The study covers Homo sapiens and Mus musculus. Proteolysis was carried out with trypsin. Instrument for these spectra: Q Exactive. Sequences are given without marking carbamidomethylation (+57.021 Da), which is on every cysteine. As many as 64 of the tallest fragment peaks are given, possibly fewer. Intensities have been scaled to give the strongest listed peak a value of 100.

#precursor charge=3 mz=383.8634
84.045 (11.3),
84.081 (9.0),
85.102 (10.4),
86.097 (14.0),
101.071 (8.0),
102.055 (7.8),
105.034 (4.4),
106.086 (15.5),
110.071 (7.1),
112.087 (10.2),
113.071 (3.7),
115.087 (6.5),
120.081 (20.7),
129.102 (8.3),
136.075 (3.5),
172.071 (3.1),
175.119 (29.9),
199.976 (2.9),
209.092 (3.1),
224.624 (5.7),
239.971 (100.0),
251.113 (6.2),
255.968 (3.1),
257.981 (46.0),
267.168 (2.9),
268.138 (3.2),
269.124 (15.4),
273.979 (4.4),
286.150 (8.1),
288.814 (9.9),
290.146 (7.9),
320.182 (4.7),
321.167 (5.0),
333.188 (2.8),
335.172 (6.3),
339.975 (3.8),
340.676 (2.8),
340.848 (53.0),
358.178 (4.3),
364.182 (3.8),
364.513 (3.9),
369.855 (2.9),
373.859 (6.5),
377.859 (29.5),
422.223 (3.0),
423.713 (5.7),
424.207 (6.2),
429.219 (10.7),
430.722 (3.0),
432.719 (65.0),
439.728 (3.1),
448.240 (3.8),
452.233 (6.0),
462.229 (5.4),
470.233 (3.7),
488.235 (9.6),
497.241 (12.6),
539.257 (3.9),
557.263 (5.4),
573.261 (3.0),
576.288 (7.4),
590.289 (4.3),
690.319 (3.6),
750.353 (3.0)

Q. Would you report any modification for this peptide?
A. Nope.

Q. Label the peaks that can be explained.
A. 432.719: y7^2 | 340.848: y8^3 | 175.119: y1 | 377.859: prec-H2O^3 | 120.081: immonium F | 269.124: b2-NH3 | 84.045: immonium E-H2O | 429.219: y3-NH3 | 112.087: immonium R-NH3 | 288.814: y7^3 | 488.235: b8^2 | 286.150: b2 | 290.146: y2 | 102.055: a1 | 576.288: y4-NH3 | 424.207: y7-NH3^2 | 423.713: y7-H2O^2 | 557.263: b5 | 539.257: b5-H2O | 470.233: b4 | 690.319: PSSFRD internal | 268.138: b2-H2O | 750.353: y6-NH3 | 430.722: b7^2 | 340.676: y5^2

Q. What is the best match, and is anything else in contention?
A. ERPSSFRDR
Match confidence: almost certain, 99%